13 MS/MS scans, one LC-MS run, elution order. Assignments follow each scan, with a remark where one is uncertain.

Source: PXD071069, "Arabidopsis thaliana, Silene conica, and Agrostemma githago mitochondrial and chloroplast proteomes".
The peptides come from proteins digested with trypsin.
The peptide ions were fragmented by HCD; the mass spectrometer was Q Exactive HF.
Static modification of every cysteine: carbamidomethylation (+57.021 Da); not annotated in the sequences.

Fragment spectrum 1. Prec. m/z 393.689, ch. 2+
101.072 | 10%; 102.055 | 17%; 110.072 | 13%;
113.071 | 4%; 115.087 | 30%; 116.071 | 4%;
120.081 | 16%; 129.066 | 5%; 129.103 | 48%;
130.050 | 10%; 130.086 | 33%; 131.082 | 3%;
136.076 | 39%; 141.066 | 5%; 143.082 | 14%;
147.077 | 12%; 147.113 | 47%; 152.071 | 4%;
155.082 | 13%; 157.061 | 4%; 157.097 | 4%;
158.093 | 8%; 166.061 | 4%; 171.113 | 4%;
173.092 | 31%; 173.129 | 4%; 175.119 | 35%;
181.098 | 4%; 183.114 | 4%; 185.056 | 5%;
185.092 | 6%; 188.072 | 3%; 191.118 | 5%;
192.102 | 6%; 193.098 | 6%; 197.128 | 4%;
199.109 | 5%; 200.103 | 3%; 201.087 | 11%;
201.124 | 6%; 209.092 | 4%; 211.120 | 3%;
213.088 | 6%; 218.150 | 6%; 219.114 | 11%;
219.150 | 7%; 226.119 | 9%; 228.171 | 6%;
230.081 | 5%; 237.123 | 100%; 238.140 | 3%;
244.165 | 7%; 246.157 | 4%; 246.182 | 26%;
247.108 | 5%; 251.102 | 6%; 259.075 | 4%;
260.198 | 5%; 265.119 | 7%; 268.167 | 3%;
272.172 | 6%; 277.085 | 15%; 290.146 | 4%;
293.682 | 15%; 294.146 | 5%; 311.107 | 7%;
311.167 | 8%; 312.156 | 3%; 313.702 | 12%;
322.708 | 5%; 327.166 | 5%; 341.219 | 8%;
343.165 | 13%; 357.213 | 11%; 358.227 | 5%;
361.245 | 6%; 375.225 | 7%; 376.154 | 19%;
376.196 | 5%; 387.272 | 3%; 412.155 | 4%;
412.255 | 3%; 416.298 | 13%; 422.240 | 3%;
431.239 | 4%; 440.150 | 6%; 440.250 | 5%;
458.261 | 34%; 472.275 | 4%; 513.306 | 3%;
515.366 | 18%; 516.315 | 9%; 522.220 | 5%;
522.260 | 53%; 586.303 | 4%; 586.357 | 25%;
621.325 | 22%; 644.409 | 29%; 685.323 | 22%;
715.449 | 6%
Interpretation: EDEAPPK as its M+1 isotope (unlikely, 30%)
Ions assigned:
102.06 → a1
129.10 → y1-H2O
130.09 → y1-NH3
147.11 → y1
244.17 → y2
341.22 → y3
412.26 → y4

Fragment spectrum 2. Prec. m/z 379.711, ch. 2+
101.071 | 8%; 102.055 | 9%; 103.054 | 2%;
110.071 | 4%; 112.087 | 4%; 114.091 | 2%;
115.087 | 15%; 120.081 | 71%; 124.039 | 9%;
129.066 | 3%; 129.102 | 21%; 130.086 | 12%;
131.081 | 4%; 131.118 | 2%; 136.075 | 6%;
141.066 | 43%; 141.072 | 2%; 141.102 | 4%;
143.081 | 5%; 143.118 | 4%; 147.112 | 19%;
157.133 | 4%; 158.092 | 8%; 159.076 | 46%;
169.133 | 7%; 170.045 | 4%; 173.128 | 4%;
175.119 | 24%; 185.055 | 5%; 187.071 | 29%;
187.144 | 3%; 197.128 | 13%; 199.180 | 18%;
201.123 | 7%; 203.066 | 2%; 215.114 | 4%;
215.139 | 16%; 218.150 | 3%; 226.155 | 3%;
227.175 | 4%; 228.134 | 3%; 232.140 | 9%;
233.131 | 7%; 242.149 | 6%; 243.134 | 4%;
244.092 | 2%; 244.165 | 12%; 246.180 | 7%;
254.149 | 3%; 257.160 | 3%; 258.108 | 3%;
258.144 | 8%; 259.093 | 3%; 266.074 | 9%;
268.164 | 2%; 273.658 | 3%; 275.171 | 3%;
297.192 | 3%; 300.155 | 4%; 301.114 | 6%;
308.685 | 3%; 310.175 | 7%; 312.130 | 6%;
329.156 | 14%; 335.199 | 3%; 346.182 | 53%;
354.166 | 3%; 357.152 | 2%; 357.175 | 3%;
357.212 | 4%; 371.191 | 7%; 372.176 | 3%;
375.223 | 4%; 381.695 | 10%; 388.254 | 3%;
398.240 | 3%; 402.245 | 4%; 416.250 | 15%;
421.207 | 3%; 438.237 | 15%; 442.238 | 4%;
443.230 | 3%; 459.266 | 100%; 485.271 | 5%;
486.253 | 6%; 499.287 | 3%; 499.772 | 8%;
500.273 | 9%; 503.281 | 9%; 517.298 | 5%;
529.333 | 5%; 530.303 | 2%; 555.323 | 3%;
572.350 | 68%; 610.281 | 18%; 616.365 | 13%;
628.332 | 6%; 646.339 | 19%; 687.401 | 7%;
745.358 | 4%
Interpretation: IDAINGR (likely, 80%)
Ions assigned:
112.09 → immonium R-NH3
158.09 → y1-NH3
175.12 → y1
201.12 → a2
215.11 → y2-NH3
232.14 → y2
300.16 → b3
329.16 → y3-NH3
346.18 → y3
442.24 → y4-NH3
459.27 → y4
530.30 → y5

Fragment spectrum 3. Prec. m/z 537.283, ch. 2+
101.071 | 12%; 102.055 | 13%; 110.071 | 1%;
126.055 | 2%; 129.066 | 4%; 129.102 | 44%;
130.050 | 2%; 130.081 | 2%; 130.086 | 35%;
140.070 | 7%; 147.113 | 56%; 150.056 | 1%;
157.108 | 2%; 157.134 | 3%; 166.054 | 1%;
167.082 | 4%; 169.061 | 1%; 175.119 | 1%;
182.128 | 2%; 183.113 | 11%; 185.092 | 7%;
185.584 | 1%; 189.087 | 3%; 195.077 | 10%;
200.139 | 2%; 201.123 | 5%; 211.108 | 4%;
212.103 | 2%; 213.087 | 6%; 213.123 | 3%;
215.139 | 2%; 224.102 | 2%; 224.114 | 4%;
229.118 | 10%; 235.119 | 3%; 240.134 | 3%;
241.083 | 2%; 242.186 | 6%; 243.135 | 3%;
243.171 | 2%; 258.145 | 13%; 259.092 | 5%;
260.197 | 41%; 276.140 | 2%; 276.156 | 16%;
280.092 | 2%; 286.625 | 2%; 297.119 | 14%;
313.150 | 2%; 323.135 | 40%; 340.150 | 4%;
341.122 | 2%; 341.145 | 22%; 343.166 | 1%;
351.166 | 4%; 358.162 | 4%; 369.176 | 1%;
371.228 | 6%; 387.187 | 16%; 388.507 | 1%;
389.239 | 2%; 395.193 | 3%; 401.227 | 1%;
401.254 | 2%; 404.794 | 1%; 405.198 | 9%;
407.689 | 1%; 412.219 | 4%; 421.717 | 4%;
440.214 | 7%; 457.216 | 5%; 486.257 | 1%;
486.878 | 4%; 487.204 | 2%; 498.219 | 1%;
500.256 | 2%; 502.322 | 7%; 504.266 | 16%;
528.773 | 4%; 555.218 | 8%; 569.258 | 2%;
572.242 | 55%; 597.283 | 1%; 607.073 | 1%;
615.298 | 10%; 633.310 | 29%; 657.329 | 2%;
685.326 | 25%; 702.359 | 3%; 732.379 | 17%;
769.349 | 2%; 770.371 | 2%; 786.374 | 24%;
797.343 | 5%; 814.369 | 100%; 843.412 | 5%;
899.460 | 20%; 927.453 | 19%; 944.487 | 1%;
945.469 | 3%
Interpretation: RGNEDLELK (probable, 85%)
Ions assigned:
102.06 → immonium E
129.10 → y1-H2O
130.09 → y1-NH3
147.11 → y1
201.12 → internal DL-CO
215.14 → internal LE-CO
229.12 → internal DL
242.19 → y2-H2O
243.14 → internal LE
243.17 → y2-NH3
260.20 → y2
286.63 → b5++
340.15 → internal EDL-H2O
343.17 → b6++
358.16 → internal EDL
371.23 → y3-H2O
389.24 → y3
407.69 → b7++
421.72 → y7-H2O++
457.22 → b4
487.20 → internal EDLE
502.32 → y4
528.77 → prec-NH3++
555.22 → b5-NH3
572.24 → b5
657.33 → a6
685.33 → b6
786.37 → a7
797.34 → b7-NH3
814.37 → b7
843.41 → y7-NH3
899.46 → a8
927.45 → b8

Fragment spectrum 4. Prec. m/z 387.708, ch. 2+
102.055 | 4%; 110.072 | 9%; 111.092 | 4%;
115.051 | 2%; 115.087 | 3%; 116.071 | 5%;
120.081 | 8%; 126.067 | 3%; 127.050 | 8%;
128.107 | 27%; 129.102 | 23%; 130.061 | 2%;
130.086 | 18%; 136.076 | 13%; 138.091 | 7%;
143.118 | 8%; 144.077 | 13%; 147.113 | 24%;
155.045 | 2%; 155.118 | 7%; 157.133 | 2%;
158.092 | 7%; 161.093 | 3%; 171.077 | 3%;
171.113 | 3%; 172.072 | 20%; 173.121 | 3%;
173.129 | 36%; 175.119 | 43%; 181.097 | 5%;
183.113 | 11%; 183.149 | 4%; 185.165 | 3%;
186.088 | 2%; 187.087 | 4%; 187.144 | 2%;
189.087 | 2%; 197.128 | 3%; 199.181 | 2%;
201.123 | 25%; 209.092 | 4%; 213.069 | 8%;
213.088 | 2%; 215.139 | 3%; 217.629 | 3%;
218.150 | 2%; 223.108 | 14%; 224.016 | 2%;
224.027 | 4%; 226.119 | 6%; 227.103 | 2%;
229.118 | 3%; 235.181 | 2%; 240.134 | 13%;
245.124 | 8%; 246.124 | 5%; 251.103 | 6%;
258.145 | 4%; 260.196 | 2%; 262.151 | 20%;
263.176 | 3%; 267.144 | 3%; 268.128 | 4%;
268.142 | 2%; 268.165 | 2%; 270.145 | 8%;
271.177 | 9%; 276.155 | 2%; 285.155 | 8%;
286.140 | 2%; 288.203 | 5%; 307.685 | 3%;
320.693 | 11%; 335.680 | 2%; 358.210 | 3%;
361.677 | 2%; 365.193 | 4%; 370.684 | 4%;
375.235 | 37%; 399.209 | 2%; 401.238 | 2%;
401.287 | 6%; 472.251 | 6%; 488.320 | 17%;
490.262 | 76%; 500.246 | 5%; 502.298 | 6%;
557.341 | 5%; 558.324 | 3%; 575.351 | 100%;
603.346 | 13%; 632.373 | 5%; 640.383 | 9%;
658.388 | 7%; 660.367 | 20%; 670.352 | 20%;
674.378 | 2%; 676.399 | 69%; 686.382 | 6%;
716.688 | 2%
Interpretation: GNLDSIR (likely, 75%)
Ions assigned:
144.08 → a2
155.05 → b2-NH3
158.09 → y1-NH3
172.07 → b2
175.12 → y1
267.14 → b3-H2O
268.13 → b3-NH3
271.18 → y2-NH3
285.16 → b3
288.20 → y2
358.21 → y3-NH3
375.24 → y3
472.25 → y4-H2O
490.26 → y4
603.35 → y5

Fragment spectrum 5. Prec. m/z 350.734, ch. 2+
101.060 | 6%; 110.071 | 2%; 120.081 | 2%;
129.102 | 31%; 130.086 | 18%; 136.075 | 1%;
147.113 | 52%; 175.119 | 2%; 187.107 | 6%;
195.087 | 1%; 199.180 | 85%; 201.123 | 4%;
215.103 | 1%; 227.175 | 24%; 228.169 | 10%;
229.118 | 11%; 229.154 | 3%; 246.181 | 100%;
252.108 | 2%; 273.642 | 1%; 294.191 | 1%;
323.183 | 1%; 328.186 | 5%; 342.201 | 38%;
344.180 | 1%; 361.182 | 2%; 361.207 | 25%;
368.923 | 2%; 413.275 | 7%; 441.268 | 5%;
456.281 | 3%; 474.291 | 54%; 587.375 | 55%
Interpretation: not identified

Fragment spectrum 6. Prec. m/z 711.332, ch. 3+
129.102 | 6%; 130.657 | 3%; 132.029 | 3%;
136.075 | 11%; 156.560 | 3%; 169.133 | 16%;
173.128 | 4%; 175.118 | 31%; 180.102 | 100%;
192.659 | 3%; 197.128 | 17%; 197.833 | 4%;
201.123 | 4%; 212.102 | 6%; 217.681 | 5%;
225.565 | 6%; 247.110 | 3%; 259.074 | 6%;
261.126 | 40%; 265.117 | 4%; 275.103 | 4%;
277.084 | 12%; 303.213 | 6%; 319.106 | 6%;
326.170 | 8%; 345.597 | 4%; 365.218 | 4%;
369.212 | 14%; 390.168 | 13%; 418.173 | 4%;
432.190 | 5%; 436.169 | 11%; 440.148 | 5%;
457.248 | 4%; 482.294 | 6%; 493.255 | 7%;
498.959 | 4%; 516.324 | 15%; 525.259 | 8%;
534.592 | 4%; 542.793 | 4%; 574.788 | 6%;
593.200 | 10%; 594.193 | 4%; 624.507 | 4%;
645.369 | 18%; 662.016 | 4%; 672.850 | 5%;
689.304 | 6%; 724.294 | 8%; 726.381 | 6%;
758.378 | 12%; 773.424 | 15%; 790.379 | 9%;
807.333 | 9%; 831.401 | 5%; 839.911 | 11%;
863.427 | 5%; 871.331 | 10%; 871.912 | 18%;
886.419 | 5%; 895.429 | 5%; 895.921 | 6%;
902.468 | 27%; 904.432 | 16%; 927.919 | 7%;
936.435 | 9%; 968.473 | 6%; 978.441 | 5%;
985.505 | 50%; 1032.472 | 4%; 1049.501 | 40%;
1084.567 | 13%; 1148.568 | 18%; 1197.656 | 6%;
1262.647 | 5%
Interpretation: no reliable match

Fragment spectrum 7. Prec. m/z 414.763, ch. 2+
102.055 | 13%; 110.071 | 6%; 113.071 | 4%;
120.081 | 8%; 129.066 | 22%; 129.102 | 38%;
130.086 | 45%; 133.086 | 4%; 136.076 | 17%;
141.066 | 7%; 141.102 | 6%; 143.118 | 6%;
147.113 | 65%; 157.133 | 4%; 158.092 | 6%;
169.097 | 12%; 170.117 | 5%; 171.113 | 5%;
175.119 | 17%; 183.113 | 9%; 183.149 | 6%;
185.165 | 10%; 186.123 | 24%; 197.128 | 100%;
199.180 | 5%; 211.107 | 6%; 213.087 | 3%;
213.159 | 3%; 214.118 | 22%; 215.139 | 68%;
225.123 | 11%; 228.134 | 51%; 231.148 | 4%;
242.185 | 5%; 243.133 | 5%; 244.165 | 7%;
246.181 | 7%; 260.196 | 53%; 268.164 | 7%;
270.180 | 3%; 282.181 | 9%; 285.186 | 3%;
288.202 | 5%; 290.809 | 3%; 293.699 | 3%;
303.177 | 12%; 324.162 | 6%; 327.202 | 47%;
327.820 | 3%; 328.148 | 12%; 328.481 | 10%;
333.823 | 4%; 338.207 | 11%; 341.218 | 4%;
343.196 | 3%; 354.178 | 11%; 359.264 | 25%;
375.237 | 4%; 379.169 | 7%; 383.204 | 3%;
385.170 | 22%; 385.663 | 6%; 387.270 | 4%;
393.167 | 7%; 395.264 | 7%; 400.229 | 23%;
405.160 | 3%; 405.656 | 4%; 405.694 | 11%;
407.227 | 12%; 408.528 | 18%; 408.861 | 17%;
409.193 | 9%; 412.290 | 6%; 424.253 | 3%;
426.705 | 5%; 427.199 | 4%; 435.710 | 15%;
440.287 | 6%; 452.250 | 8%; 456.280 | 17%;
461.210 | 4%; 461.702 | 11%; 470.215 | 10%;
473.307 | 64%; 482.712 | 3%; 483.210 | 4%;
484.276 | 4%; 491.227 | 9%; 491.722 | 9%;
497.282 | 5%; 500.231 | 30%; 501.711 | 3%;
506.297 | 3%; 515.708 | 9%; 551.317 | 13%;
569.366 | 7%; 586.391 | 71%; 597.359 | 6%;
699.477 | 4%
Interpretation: ELLNVIK (probable, 95%)
Ions assigned:
102.06 → a1
129.10 → y1-H2O
130.09 → y1-NH3
147.11 → y1
215.14 → a2
225.12 → b2-H2O
242.19 → y2-H2O
243.13 → b2
260.20 → y2
285.19 → y5-NH3++
293.70 → y5++
327.20 → internal LNV
338.21 → b3-H2O
341.22 → internal LLN
359.26 → y3
440.29 → internal LLNV
452.25 → b4-H2O
456.28 → y4-NH3
473.31 → y4
551.32 → b5-H2O
569.37 → y5-NH3
586.39 → y5
699.48 → y6

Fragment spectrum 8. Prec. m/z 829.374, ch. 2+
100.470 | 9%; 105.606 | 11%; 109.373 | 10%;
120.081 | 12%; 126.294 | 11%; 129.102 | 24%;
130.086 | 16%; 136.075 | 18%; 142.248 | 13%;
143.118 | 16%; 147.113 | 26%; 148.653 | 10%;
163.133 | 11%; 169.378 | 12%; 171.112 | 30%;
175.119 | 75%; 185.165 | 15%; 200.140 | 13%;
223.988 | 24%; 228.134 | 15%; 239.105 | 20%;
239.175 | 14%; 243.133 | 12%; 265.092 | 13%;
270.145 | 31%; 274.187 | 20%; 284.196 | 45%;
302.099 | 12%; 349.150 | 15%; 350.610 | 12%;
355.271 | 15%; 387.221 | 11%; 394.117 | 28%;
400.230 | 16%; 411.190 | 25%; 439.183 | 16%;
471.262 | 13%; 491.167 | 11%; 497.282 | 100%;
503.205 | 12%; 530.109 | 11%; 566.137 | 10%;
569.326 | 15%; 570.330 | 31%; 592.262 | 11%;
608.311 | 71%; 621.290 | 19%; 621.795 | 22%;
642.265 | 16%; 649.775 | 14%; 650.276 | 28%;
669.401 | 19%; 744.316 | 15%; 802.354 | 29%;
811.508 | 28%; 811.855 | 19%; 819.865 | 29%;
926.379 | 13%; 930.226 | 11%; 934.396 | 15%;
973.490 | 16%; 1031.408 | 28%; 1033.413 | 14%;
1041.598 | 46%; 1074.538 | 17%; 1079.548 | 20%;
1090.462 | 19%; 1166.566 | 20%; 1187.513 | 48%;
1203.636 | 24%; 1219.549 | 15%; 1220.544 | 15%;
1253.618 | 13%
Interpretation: none found

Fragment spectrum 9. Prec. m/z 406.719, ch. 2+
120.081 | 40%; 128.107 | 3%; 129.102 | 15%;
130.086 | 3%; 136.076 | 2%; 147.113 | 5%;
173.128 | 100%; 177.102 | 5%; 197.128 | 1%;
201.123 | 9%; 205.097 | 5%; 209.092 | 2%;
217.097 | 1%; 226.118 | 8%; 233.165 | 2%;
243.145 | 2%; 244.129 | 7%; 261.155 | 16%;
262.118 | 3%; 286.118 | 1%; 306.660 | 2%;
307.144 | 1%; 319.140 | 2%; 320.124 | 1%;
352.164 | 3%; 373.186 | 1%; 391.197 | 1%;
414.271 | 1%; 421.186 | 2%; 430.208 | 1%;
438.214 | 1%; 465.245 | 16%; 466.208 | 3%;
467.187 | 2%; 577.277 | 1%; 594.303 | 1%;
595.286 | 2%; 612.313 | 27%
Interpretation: SLFGFNK (likely, 70%)
Ions assigned:
120.08 → immonium F
129.10 → y1-H2O
130.09 → y1-NH3
147.11 → y1
173.13 → a2
177.10 → internal FG-CO
201.12 → b2
205.10 → internal FG
243.15 → y2-H2O
244.13 → y2-NH3
261.16 → y2
262.12 → internal FN
306.66 → y5++
319.14 → internal GFN
352.16 → internal FGF
391.20 → y3-NH3
465.25 → y4
466.21 → internal FGFN
595.29 → y5-NH3
612.31 → y5

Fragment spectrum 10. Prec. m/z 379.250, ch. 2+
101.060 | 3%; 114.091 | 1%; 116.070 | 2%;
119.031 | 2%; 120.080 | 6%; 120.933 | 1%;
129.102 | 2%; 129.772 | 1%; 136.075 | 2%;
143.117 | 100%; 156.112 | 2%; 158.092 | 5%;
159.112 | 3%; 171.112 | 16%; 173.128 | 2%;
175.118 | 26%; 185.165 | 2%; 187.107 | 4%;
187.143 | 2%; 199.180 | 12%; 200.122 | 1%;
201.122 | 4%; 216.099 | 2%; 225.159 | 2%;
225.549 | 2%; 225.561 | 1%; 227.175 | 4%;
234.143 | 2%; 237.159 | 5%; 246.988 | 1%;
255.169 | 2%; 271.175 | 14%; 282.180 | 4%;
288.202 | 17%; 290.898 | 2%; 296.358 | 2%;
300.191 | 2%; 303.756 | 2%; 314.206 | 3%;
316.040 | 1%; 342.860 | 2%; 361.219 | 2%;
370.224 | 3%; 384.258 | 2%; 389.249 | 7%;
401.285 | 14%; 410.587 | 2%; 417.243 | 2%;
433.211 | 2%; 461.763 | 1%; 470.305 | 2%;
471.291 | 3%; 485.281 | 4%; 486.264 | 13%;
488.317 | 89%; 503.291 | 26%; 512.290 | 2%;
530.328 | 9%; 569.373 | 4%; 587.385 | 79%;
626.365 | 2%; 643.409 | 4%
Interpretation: GLVSLLR (probable, 85%)
Ions assigned:
143.12 → a2
158.09 → y1-NH3
159.11 → internal VS-CO
171.11 → b2
173.13 → internal SL-CO
175.12 → y1
187.11 → internal VS
199.18 → internal LL-CO
201.12 → internal SL
227.18 → internal LL
271.18 → y2-NH3
282.18 → internal LVS-H2O
288.20 → y2
300.19 → internal LVS
314.21 → internal SLL
384.26 → y3-NH3
401.29 → y3
470.31 → y4-H2O
471.29 → y4-NH3
488.32 → y4
569.37 → y5-H2O
587.39 → y5

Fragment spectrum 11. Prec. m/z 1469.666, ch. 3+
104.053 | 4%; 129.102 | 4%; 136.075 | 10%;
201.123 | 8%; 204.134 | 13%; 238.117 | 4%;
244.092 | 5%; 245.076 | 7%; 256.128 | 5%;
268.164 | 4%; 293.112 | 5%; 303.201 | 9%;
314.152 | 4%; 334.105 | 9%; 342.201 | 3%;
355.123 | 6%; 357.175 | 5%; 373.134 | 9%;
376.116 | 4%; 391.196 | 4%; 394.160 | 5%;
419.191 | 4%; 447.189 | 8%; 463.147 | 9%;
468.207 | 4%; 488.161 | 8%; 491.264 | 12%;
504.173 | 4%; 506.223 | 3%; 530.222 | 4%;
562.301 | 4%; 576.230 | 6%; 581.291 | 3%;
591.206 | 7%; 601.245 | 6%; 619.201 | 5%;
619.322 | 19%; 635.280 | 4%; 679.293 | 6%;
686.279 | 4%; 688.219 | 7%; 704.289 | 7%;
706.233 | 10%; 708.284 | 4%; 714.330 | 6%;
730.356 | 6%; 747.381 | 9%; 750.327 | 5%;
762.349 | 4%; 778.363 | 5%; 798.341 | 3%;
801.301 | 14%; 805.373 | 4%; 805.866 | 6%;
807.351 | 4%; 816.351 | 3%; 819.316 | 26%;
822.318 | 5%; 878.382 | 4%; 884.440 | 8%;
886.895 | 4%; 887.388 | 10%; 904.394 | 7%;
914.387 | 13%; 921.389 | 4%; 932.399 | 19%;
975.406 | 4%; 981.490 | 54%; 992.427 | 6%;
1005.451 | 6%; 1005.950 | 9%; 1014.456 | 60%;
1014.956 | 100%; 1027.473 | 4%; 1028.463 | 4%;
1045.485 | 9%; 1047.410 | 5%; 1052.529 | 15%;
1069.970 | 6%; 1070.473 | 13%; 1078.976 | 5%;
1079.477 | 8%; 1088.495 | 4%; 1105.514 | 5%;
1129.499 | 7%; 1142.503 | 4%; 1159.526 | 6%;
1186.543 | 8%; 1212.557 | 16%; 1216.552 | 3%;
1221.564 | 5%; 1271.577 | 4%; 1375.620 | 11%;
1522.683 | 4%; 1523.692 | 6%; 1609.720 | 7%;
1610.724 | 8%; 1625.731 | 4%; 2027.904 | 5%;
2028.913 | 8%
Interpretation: ISMDEQDLLNGAGETYEVALTEPGTYSFYCAPHQGAGMVGK (probable, 90%)
Ions assigned:
104.05 → immonium M
129.10 → y1-H2O
136.08 → immonium Y
201.12 → b2
204.13 → y2
238.12 → internal PGT-H2O
244.09 → internal QD
245.08 → internal DE
256.13 → internal PGT
293.11 → internal YE
303.20 → y3
314.15 → b3-H2O
334.11 → internal SMD
342.20 → internal DLL
355.12 → internal DEQ-H2O
357.18 → internal QDL
373.13 → internal DEQ
376.12 → internal MDE
394.16 → internal ETY
419.19 → a4
447.19 → b4
463.15 → internal SMDE
488.16 → internal DEQD
491.26 → y5
504.17 → internal MDEQ
506.22 → internal PGTYS
562.30 → y6
576.23 → b5
619.32 → y7
686.28 → b6-H2O
704.29 → b6
730.36 → y8-NH3
747.38 → y8
801.30 → b7-H2O
819.32 → b7
878.38 → y16-NH3++
884.44 → y9
886.90 → y16++
914.39 → b8-H2O
932.40 → b8
981.49 → y10
1005.45 → y19-H2O++
1005.95 → y19-NH3++
1014.46 → y19++
1014.96 → y19++ iso1
1027.47 → b9-H2O
1028.46 → b9-NH3
1045.49 → b9
1052.53 → y11
1069.97 → y20-H2O++
1070.47 → y20-NH3++
1078.98 → y20++
1079.48 → y20++ iso1
1129.50 → y21++
1142.50 → b10-NH3
1159.53 → b10
1212.56 → y12
1216.55 → b11
1221.56 → y23++
1375.62 → y13
1522.68 → y14
1523.69 → y28-NH3++
1609.72 → y15
1610.72 → y15 iso1
2027.90 → y19
2028.91 → y19 iso1

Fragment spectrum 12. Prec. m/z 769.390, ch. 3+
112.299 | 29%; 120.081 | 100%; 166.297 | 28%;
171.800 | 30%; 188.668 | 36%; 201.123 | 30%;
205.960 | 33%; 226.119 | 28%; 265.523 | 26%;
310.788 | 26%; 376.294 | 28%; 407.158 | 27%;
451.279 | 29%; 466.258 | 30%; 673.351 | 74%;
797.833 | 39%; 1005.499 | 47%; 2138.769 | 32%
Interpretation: unknown

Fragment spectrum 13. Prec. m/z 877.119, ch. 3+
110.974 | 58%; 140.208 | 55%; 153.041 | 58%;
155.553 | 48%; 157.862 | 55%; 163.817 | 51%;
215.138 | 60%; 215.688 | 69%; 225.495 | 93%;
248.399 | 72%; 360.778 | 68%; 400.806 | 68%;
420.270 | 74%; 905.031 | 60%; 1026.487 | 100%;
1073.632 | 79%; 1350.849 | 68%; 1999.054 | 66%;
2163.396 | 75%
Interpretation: none found